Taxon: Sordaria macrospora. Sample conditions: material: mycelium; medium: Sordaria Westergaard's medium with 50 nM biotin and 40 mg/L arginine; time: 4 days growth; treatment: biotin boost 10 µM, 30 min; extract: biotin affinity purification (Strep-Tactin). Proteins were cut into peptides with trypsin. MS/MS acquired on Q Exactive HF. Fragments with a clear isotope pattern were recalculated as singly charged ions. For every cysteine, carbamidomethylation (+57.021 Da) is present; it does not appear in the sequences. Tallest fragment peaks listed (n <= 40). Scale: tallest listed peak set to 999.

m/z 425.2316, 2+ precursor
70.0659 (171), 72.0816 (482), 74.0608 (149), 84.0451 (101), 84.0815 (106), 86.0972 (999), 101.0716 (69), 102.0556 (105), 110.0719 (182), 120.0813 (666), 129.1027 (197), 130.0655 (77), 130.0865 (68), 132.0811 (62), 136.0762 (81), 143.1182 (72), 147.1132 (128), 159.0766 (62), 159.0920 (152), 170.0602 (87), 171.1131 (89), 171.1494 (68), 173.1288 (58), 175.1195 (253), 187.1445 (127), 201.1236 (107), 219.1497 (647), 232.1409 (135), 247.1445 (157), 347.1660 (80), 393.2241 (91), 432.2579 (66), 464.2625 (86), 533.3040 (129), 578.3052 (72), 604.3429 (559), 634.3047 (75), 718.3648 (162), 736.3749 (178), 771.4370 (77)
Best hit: IGTNAAFR 99%
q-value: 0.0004; Protein: WSC domain-containing protein (SMACR_04850, A0A8S8ZXU5); Species: Sordaria macrospora; Order not shown by the fragments: A6-F7
Fragment matches: 175.12 y1, 393.22 y3, 464.26 y4, 578.31 y5, 736.37 y7, 171.11 b2, 718.36 y7-H2O, 143.12 a2, 74.06 Imm-T, 86.10 Imm-L/I, 120.08 Imm-F